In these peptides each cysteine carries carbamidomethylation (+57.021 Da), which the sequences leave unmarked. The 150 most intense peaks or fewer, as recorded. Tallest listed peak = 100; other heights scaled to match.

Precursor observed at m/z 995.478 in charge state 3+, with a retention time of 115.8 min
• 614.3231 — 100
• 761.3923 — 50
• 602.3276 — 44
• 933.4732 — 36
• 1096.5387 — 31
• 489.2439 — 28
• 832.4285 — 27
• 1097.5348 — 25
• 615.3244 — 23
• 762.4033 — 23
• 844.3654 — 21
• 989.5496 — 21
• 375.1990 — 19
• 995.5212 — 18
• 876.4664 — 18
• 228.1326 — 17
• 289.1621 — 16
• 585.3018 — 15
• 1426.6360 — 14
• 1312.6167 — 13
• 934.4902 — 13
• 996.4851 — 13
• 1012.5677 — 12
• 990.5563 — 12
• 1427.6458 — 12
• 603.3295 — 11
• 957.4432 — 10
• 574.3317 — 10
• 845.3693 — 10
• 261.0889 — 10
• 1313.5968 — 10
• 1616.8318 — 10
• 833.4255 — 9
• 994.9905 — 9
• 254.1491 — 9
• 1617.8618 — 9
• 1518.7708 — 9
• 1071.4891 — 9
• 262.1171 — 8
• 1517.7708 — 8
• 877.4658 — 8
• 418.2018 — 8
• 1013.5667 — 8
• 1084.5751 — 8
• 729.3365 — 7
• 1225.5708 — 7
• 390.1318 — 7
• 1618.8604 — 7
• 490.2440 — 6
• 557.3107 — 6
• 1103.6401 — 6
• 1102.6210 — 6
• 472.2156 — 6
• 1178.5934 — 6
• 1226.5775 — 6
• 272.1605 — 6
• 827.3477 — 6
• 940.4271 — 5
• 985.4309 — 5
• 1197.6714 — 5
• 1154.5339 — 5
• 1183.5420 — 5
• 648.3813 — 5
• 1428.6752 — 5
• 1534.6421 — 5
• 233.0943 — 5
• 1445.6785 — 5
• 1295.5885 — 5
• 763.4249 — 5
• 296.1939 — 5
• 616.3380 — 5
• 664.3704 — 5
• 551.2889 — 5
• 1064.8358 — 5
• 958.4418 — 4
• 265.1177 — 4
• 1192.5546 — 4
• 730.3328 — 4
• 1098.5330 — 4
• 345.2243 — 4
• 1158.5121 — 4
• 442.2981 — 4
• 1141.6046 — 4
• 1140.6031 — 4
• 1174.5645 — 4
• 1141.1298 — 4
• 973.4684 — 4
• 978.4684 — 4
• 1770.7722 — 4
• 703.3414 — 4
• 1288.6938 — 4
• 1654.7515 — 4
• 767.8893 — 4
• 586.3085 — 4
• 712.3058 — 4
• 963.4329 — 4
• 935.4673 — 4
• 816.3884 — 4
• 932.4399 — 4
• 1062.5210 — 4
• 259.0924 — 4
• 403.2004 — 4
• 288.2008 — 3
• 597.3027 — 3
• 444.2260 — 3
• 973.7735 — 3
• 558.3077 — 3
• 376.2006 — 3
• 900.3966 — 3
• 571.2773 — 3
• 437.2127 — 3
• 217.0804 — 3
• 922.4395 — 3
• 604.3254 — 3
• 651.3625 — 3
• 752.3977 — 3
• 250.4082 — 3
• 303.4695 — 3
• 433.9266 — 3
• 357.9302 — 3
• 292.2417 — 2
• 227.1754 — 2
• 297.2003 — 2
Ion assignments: 217.0804 int SE; 228.1326 b2; 262.1171 int FN; 265.1177 int YT; 289.1621 y2; 375.1990 b3; 376.2006 b3+i; 418.2018 y3; 472.2156 b4-17; 489.2439 b4; 490.2440 b4+i; 574.3317 a5; 585.3018 b5-17; 586.3085 b5-17+i; 597.3027 y5-17; 602.3276 b5; 603.3295 b5+i; 614.3231 y5; 615.3244 y5+i; 761.3923 y6; 832.4285 y7; 833.4255 y7+i; 932.4399 y16-18^2; 933.4732 y8; 1096.5387 y9; 1097.5348 y9+i; 1098.5330 y9+2i; 1183.5420 y21-17^2; 1225.5708 y10; 1226.5775 y10+i; 1295.5885 y11-17; 1312.6167 y11; 1426.6360 y12; 1427.6458 y12+i; 1428.6752 b13-17; 1445.6785 b13; 1654.7515 y14
Proposed sequence: NLFNIPETSSNLDINSEYTAFPVENR, 0.99
Modifications: none
Formula: C131H198N34O46
Calculated mass: 2983.4199 Da
Explained intensity: 52%
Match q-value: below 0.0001
Source protein: Global transcriptional regulator CodY (codY, A0ABM5LW92)
Order taken from the database: N1-L2, P6-L12, P22-V23, N25-R26

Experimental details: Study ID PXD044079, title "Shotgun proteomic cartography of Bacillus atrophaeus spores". Sample source (organism): Bacillus atrophaeus ATCC 9372. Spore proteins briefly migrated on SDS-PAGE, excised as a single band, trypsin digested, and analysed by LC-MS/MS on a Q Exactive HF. The sample: strain: ATCC 9372; material: spores; extract: SDS-PAGE single band, trypsin digest. Protein cleavage by trypsin. Which instrument? Q Exactive HF.